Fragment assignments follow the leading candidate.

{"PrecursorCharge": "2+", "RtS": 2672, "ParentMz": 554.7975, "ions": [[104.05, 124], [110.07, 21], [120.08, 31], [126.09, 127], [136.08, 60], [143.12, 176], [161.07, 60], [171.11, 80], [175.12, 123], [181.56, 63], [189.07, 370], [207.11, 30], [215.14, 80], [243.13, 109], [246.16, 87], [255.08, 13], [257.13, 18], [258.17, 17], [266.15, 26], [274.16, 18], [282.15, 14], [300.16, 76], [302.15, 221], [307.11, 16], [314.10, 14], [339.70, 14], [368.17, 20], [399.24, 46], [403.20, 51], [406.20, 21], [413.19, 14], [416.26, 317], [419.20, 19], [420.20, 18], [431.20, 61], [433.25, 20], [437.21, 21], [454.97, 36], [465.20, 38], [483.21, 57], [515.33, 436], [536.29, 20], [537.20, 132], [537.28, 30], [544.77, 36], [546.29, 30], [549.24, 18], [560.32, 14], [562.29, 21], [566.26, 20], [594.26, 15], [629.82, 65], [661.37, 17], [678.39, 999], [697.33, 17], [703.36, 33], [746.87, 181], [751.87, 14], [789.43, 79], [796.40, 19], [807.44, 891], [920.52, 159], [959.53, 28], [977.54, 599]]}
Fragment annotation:
  175.12 y1
  246.16 y2
  416.26 y3
  515.33 y4
  258.17 y4^2
  678.39 y5
  339.70 y5^2
  807.44 y6
  920.52 y7
  977.54 y8
  189.07 b2
  302.15 b3
  431.20 b4
  594.26 b5
  399.24 y3-NH3
  661.37 y5-NH3
  789.43 y6-H2O
  959.53 y8-H2O
  413.19 b4-H2O
  161.07 a2
  274.16 a3
  403.20 a4
  566.26 a5
  546.29 parent-NH3^2
  171.11 internal-GL
  215.14 internal-LE-CO
  243.13 internal-LE
  282.15 internal-GLE-H2O
  300.16 internal-GLE
  406.20 internal-LEY
  433.25 internal-YVK(ac)
  562.29 internal-EYVK(ac)
  104.05 Imm-M
  126.09 Imm-K(ac)-NH3
  136.08 Imm-Y
  143.12 Imm-K(ac)
Candidates, best first:
  MGLEYVK(ac)AR (confident, 99%)
Molecular formula: C49H81N13O14S
Monoisotopic mass: 1107.5747 Da
Error: +5.2 ppm
Bond coverage: 8 of 8
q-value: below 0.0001
Measured neutral mass: 1107.580 Da
Order not fixed by the main ion series: none

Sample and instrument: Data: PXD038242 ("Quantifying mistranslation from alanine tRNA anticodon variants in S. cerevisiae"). Sample origin: Saccharomyces cerevisiae. Experimental condition: material: cells; medium: medium lacking leucine and uracil. The digesting enzyme was trypsin. The peptide ions were fragmented by HCD; the mass spectrometer was Orbitrap Eclipse.